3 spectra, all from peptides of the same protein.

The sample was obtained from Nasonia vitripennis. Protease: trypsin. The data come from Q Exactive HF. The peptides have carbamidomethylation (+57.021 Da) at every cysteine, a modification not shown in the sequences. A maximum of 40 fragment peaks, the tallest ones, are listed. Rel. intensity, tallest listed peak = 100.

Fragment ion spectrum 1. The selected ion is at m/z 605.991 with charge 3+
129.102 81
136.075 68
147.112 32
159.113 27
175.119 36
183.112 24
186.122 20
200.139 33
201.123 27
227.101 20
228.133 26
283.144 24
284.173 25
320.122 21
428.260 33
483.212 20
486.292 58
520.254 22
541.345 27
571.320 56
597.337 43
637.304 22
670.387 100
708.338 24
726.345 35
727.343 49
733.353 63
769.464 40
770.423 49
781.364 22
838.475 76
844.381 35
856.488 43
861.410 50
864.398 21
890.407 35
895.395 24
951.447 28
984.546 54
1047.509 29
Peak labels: 147.112 is y1 +K; 486.292 is y4 +PEI; 733.353 is y6 +SC; 861.410 is y7 +Q; 1047.509 is y9 +SV; 571.320 is b5; 670.387 is b6 +V; 769.464 is b7 +V; 856.488 is b8 +S; 129.102 is y1-H2O; 844.381 is y7-NH3; 838.475 is b8-H2O
Rank 1: VRLSDVVSVQSCPEIK (confident)

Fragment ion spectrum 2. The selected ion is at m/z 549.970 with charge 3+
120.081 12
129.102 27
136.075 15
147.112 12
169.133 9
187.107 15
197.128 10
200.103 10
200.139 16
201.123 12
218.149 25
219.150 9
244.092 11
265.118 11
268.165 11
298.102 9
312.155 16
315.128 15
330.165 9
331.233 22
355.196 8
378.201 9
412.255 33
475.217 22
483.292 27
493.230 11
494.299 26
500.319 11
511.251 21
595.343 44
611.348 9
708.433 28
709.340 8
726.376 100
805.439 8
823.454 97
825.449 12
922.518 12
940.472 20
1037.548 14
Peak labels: 147.112 is y1 +K; 218.149 is y2 +A; 331.233 is y3 +I; 494.299 is y4 +Y; 595.343 is y5 +T; 708.433 is y6 +L; 823.454 is y7 +D; 922.518 is y8 +V; 1037.548 is y9 +D; 412.255 is b4; 483.292 is b5 +A; 611.348 is b6 +Q; 726.376 is b7 +D; 825.449 is b8 +V; 940.472 is b9 +D; 129.102 is y1-H2O; 200.139 is y2-H2O; 201.123 is y2-NH3; 805.439 is y7-H2O; 169.133 is internal-PV-CO; 197.128 is internal-PV; 200.103 is internal-AQ; 244.092 is internal-QD; 265.118 is internal-TY; 268.165 is internal-PVA; 312.155 is internal-DLT-H2O; 315.128 is internal-AQD; 330.165 is internal-DLT; 355.196 is internal-SPVA; 378.201 is internal-LTY; 493.230 is internal-DLTY; 511.251 is internal-PVAQD; 136.075 is imm. Y
Rank 1: KSPVAQDVDLTYIAK (confident)

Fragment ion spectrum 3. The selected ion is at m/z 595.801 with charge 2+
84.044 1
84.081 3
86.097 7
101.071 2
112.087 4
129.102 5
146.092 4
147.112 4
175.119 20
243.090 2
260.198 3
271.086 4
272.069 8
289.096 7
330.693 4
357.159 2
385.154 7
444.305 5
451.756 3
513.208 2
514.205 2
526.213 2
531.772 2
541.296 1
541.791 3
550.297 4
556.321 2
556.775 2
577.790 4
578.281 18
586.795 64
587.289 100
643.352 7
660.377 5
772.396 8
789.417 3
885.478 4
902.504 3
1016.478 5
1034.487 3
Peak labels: 175.119 is y1 +R; 444.305 is y3 +IR; 660.377 is y5 +SE; 330.693 is y5++; 789.417 is y6 +E; 902.504 is y7 +I; 451.756 is y7++; 531.772 is y8++ +C; 289.096 is b2 +QC; 1016.478 is b8; 556.321 is y4-NH3; 643.352 is y5-NH3; 772.396 is y6-NH3; 885.478 is y7-NH3; 271.086 is b2-H2O; 272.069 is b2-NH3; 385.154 is b3-NH3; 513.208 is b4-H2O; 101.071 is a1; 586.795 is parent-H2O++; 587.289 is parent-NH3++; 84.044 is imm. E-H2O; 86.097 is imm. L/I; 112.087 is imm. R-NH3
Rank 1: QCIESEIRR (confident)

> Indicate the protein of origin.
vesicle-fusing ATPase (A0A7M7G6V3).

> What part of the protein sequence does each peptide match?
VRLSDVVSVQSCPEIK (92-107), KSPVAQDVDLTYIAK (661-675), QCIESEIRR (699-707).

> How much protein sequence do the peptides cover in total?
Out of 801 residues, 40; that is 5%.